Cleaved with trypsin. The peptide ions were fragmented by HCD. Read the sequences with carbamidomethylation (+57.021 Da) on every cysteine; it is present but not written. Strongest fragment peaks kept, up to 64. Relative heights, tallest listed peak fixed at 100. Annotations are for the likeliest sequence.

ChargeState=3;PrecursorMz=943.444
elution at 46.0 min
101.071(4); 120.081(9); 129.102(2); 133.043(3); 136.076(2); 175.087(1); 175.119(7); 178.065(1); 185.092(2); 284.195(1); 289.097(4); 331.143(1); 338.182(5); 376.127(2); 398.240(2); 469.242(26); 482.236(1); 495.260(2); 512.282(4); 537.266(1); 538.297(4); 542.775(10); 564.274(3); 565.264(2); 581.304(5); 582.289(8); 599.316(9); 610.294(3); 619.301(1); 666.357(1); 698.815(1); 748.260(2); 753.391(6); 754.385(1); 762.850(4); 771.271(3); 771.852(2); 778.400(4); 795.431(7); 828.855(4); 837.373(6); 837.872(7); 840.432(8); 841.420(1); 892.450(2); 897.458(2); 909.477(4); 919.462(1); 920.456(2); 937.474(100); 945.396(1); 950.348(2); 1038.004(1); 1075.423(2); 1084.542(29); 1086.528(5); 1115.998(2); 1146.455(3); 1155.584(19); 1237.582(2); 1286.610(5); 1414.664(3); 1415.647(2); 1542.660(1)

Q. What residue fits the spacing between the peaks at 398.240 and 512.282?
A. The two peaks differ by 114.042; this matches asparagine (N), residue mass 114.043.

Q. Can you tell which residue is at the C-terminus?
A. Arginine, symbol R.

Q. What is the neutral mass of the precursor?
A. Applying (m/z − 1.00728) × 3 yields 2827.310 Da.

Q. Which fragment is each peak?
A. 175.119 is y1 +R; 338.182 is y2 +Y; 538.297 is y4 +SL; 666.357 is y5 +Q; 753.391 is y6 +S; 840.432 is y7 +S; 937.474 is y8 +P; 469.242 is y8++; 1084.542 is y9 +F; 542.775 is y9++; 1155.584 is y10 +A; 1286.610 is y11 +M; 284.195 is b3 +IGL; 398.240 is b4 +N; 512.282 is b5 +N; 599.316 is b6 +S; 795.431 is b8 +PV; 909.477 is b9 +N; 919.462 is y8-H2O; 920.456 is y8-NH3; 495.260 is b5-NH3; 581.304 is b6-H2O; 582.289 is b6-NH3; 778.400 is b8-NH3; 892.450 is b9-NH3; 1237.582 is b13-NH3; 1414.664 is parent++; 185.092 is SP internal; 289.097 is CQ internal; 331.143 is QMA internal; 376.127 is SCQ internal; 482.236 is PVNGN internal; 101.071 is Q immonium; 120.081 is F immonium; 133.043 is C(cam) immonium; 136.076 is Y immonium

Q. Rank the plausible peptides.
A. {"IGLNNSPVNGNSSCQMAFPSSQSLYR": "almost certain, 99%"}

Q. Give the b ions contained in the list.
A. b3, b4, b5, b6, b8 and b9.

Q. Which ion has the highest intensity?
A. The signal at m/z 937.474 corresponds to y8, namely the last 8 residues (PSSQSLYR), charge 1+.